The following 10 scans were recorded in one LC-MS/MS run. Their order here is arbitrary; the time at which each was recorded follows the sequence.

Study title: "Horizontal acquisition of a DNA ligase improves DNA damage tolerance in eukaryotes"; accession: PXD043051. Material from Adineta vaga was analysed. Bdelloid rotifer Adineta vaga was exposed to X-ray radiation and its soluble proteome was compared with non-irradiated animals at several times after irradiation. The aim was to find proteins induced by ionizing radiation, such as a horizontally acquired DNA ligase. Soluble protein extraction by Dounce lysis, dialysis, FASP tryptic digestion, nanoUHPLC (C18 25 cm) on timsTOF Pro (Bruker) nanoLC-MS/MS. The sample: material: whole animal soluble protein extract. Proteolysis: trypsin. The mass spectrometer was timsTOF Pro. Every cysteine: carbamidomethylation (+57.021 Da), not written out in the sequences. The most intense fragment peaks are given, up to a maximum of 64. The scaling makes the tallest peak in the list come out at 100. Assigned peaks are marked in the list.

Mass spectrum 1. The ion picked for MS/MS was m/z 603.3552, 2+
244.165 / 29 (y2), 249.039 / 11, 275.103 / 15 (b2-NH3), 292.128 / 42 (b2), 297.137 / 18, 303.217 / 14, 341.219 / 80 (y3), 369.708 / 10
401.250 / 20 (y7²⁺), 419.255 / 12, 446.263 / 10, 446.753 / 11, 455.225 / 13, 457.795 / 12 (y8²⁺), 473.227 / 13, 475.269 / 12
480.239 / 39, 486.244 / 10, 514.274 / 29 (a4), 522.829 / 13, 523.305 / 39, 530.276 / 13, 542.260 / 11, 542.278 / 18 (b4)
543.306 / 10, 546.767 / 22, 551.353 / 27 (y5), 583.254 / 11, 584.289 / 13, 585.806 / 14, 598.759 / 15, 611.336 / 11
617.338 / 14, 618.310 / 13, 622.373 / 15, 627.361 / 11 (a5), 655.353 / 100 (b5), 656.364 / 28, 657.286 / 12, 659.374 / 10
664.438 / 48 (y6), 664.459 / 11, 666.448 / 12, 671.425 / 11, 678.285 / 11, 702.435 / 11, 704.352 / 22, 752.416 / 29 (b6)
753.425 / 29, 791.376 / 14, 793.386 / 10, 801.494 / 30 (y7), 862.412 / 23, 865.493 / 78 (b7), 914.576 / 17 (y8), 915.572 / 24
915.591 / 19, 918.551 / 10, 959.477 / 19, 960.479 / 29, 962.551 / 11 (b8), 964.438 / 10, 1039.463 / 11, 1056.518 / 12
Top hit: YQIHLPLPPK [firm]
Retention time: 48.4 min

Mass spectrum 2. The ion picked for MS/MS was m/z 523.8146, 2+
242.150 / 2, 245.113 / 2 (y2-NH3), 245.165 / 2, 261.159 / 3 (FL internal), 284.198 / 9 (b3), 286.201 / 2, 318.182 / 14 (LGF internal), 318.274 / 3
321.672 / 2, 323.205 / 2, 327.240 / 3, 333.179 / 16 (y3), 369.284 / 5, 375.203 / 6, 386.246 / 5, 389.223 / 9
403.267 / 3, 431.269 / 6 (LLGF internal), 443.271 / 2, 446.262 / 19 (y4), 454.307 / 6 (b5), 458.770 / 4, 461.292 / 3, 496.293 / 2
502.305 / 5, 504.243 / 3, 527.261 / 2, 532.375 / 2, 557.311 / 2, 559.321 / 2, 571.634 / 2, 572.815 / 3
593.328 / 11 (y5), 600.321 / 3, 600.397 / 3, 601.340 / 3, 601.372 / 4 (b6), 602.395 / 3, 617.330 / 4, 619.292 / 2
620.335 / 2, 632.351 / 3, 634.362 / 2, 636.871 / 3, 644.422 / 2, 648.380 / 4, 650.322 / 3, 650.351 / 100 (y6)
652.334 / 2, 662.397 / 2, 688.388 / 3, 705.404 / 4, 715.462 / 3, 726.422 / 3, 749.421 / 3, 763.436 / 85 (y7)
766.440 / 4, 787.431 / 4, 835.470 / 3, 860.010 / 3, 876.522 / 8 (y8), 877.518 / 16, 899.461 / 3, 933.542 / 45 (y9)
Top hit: LGLLGFLADK [firm]
Retention time: 79.9 min

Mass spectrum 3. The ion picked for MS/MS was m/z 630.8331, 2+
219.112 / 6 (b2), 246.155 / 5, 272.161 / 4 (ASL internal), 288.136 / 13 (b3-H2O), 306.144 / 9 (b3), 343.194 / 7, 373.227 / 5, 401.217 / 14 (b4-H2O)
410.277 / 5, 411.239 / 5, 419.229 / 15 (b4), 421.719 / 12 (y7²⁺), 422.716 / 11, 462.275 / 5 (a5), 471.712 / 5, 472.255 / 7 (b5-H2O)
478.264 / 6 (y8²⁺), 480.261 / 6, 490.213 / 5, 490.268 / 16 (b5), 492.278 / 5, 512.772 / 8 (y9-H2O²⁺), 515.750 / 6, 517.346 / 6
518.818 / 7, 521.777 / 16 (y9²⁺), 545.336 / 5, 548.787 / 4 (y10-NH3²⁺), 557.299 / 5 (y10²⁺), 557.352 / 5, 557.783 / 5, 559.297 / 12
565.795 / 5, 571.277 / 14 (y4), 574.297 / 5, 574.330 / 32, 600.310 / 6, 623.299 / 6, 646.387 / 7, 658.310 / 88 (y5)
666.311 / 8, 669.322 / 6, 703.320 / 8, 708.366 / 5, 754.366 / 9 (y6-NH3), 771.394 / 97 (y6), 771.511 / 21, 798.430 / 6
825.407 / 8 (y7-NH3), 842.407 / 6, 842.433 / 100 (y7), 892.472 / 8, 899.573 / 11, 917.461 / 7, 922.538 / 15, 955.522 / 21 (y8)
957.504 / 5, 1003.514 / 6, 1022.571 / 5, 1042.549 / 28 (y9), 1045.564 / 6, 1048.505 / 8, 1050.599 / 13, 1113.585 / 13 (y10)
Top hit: FASLALSCVHR [firm]
Retention time: 37.6 min

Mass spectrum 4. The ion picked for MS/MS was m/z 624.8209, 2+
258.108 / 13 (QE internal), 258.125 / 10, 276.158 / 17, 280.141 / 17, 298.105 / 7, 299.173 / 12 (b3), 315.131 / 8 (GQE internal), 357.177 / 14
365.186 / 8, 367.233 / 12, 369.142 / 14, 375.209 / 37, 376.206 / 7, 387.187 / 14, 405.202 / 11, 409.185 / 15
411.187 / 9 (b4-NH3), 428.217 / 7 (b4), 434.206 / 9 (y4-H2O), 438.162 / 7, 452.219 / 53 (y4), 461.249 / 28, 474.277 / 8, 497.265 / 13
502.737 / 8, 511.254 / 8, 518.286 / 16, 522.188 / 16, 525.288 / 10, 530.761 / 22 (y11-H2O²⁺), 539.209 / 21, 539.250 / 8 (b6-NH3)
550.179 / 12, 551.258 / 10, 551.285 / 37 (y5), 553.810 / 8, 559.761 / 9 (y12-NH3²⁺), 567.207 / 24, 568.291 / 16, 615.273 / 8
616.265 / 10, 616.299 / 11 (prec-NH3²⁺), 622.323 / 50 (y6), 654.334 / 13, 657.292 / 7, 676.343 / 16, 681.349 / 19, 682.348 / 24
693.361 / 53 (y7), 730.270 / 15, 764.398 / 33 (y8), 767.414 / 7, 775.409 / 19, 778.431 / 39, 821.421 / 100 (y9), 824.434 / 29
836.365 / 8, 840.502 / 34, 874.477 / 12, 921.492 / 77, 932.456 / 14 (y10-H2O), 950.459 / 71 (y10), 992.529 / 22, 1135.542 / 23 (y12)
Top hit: LGQEGAAAVASM(+15.99)K [firm]
Probably co-isolated: AWAPGIEHNVR/2 at m/z 625.33, with b2 at 258.125, y4 at 525.288, y5 at 654.334, y6 at 767.414, y7 at 824.434, y8 at 921.492, y9 at 992.529
Retention time: 26.4 min

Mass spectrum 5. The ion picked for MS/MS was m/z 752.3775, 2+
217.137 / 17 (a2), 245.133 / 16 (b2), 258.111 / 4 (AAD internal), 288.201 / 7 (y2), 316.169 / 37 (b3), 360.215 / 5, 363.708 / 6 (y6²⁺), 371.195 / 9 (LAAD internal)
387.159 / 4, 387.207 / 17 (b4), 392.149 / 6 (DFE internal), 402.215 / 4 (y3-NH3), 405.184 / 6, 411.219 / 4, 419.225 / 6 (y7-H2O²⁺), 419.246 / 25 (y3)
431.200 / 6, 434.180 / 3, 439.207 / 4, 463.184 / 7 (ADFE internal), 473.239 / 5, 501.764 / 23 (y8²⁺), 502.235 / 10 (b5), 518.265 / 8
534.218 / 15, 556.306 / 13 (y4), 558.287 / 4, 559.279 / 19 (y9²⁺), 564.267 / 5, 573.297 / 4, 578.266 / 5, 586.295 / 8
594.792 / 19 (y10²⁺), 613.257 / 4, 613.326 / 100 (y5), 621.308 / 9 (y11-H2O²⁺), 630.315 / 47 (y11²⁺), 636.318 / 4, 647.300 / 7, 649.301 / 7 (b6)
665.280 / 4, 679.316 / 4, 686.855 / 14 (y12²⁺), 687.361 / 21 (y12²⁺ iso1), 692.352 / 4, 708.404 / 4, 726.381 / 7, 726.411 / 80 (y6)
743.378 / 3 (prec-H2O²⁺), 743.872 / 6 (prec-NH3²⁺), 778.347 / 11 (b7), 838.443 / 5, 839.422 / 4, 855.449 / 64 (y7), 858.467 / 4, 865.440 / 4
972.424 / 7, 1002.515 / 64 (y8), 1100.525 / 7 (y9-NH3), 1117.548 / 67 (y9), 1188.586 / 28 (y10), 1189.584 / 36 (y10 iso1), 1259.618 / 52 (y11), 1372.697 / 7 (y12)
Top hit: MLAADFEIGHMLR [firm]
Retention time: 68.0 min

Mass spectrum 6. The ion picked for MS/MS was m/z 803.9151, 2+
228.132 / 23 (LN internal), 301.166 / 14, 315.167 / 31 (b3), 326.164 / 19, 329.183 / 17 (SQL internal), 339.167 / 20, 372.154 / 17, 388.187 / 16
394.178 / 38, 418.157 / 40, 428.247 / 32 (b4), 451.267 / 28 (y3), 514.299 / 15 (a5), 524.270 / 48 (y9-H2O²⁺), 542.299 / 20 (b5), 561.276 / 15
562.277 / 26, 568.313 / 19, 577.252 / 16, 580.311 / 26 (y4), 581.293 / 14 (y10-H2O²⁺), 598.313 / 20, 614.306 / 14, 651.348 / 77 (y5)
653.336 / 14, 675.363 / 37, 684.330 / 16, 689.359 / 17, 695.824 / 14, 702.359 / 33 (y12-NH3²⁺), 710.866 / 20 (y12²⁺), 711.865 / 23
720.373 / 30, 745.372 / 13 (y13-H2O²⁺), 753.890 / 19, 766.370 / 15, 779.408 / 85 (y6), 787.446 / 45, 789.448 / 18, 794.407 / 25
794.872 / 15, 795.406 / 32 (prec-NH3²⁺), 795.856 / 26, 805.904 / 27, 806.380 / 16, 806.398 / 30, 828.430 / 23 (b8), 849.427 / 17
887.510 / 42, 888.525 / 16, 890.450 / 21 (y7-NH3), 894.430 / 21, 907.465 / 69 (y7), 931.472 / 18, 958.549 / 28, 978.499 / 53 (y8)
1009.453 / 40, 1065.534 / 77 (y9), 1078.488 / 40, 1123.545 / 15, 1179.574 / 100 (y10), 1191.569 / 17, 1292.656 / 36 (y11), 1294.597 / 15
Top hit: VSQLNSAQQAEYLR [firm]
Retention time: 35.4 min

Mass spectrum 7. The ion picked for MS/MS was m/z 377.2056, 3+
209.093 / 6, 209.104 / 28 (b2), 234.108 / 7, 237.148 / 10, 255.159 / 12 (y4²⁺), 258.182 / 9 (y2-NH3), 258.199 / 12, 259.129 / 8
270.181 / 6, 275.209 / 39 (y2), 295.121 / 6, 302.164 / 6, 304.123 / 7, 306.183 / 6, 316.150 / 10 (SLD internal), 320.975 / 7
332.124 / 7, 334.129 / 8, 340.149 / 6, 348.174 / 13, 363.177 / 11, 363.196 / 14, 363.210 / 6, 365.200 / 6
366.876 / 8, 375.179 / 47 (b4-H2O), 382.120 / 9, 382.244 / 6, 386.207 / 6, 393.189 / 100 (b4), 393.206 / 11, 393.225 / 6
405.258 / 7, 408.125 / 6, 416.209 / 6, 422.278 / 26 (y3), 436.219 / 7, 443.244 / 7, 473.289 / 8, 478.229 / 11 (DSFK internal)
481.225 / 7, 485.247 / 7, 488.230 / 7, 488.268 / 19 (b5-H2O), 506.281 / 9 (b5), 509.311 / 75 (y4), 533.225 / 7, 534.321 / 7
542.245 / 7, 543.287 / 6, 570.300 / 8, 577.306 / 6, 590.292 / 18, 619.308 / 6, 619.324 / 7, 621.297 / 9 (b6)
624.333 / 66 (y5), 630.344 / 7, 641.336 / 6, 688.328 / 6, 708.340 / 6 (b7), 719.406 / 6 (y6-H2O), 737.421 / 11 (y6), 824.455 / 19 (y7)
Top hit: HAPSLDSFKK [firm]
Retention time: 13.5 min

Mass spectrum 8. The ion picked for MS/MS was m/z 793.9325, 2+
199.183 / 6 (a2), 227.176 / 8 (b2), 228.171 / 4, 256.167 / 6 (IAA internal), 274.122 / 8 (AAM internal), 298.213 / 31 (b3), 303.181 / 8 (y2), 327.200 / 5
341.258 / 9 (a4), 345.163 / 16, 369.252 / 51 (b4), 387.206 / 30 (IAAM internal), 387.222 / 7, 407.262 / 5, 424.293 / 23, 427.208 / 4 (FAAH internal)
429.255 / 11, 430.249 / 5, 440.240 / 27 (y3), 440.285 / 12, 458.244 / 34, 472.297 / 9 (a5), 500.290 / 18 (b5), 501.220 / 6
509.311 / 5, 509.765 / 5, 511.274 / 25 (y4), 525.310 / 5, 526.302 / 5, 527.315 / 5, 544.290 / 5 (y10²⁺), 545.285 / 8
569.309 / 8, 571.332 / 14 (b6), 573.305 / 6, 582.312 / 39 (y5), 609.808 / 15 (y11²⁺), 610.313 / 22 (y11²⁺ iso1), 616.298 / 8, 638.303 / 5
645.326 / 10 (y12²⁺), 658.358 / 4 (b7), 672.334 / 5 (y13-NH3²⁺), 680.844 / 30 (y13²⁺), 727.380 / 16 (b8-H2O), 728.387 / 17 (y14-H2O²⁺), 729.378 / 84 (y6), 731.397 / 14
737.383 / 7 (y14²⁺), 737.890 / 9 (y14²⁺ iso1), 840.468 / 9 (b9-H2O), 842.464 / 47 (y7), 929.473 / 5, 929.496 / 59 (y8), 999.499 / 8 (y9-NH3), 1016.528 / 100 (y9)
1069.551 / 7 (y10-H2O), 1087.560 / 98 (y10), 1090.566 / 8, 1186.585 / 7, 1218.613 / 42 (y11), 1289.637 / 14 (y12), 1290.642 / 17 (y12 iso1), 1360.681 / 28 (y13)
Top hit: IIAAMASSIFAAHQR [firm]
Retention time: 54.1 min

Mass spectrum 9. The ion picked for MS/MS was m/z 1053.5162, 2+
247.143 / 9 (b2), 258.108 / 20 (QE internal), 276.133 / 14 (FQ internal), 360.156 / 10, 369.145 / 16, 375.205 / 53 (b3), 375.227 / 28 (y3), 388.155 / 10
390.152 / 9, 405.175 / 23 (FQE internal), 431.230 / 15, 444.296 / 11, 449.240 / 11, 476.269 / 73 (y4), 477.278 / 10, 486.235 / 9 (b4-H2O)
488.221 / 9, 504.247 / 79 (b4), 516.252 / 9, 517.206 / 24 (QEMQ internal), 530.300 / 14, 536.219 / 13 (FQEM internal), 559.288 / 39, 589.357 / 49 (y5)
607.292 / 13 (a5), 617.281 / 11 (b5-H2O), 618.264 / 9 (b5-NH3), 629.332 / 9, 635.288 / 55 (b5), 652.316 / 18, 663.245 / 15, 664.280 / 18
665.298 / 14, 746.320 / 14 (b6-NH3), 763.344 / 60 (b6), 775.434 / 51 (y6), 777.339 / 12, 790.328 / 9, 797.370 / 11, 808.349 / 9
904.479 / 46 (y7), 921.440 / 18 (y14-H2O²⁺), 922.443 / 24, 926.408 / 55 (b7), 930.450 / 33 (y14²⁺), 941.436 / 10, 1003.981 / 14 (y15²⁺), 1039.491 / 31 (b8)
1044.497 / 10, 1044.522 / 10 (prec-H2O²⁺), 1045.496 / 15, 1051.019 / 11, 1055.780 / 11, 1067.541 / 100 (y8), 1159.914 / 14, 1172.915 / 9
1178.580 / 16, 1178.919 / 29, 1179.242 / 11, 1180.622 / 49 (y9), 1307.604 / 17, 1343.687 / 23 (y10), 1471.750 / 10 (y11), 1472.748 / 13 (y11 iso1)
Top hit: VFQEMQYIYEWITDLK [firm]
Retention time: 99.4 min

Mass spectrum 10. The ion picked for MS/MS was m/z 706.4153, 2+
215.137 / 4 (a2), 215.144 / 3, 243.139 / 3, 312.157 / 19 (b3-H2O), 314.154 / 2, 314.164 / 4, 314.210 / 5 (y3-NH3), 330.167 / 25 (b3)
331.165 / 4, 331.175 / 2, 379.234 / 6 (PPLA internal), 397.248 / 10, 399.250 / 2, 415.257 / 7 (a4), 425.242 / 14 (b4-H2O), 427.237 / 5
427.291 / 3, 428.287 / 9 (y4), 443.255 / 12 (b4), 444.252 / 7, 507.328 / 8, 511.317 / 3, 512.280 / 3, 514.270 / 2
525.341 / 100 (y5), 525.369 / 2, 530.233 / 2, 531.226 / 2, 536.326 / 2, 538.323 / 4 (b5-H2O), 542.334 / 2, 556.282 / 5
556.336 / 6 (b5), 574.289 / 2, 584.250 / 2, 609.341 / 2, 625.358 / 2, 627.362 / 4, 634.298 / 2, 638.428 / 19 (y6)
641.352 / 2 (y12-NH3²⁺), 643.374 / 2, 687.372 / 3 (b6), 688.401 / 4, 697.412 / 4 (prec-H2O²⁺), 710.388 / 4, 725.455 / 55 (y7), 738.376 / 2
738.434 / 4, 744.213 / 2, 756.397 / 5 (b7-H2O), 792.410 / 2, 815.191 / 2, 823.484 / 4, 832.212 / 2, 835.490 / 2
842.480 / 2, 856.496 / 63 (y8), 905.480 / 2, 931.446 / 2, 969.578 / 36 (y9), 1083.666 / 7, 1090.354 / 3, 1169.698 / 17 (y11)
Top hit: IESILMSLPPLAK [firm]
Retention time: 81.6 min